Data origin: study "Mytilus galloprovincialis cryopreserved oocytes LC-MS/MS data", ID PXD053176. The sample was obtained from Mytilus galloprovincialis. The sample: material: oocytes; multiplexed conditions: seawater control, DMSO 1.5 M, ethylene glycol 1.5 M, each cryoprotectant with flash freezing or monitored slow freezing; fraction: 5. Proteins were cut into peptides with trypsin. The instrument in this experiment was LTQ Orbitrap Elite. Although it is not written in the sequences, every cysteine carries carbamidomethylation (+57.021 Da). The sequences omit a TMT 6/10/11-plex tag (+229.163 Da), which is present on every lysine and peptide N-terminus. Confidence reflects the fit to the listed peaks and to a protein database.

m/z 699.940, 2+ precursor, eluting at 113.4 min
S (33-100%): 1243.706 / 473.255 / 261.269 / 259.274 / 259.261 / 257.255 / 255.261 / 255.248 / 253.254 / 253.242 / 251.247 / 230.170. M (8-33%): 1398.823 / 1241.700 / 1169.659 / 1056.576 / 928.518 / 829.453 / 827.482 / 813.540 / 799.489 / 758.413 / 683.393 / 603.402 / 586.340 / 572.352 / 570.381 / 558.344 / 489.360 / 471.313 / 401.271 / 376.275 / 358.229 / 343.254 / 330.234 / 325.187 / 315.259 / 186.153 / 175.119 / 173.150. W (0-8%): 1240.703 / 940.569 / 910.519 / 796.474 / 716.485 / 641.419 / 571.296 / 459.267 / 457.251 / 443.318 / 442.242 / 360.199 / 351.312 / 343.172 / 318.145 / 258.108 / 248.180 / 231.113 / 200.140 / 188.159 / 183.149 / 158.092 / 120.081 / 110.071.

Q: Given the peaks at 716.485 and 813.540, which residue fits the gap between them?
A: The residue matching the gap of 97.055 is proline (P), residue mass 97.053.

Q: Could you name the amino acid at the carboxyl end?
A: The residue is lysine (K).

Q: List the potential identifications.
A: QDIPINIK (99%)

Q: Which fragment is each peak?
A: 230.170 intact tag, 330.234 a1, 358.229 b1, 376.275 y1, 473.255 b2, 489.360 y2, 558.344 a3, 586.340 b3, 603.402 y3, 683.393 b4, 716.485 y4, 796.474 b5, 813.540 y5, 910.519 b6
Probably mixed in: LQVAGEIVGGAR (2+), giving 175.119 y1, 360.199 y4, 459.267 y5, 471.313 b2, 570.381 b3, 572.352 y6, 641.419 b4, 758.413 y8, 827.482 b6, 829.453 y9, 928.518 y10, 940.569 b7, 1056.576 y11